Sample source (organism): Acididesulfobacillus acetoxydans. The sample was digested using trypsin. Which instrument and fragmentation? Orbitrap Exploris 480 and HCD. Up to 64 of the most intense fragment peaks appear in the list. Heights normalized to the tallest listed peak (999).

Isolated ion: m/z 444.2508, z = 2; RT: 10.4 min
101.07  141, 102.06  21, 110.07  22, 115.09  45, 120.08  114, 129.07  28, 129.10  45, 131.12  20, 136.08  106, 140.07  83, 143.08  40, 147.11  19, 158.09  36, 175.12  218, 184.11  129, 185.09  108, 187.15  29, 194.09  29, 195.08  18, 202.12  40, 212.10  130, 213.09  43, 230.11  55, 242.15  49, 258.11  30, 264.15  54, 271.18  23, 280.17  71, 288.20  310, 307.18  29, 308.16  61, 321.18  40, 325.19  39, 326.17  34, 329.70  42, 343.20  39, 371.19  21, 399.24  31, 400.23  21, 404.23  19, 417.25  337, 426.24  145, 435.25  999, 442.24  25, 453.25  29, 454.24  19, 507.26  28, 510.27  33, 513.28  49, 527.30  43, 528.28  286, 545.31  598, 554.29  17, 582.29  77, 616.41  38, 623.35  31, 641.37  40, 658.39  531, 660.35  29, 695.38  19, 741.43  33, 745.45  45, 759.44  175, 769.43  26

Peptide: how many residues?
The peptide is 7 residues long.

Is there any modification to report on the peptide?
No, nothing to report.

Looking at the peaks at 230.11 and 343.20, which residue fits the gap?
A gap of 113.09 fits leucine or isoleucine (L/I), residue mass 113.08.

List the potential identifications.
{"QTLQEIR": 0.90}

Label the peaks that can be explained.
a1 = 101.07, imm(E) = 102.06, y1-NH3 = 158.09, y1 = 175.12, a2 = 202.12, b2-H2O = 212.10, b2-NH3 = 213.09, b2 = 230.11, internal-LQ = 242.15, internal-QE = 258.11, y4-H2O++ = 264.15, y2-NH3 = 271.18, y2 = 288.20, y5-NH3++ = 321.18, b3-H2O = 325.19, b3-NH3 = 326.17, y5++ = 329.70, b3 = 343.20, y3-H2O = 399.24, y3 = 417.25, precursor-H2O++ = 435.25, b4-H2O = 453.25, b4-NH3 = 454.24, y4-H2O = 527.30, y4-NH3 = 528.28, y4 = 545.31, b5-H2O = 582.29, y5-NH3 = 641.37, y5 = 658.39, b6-H2O = 695.38, y6-H2O = 741.43, y6 = 759.44
Probable second peptide in the scan: NKYTYFASHAK, charge 3, m/z 443.89; its peaks: y1 = 147.11, y4 = 442.24, b4 = 507.26, y5 = 513.28, y6 = 660.35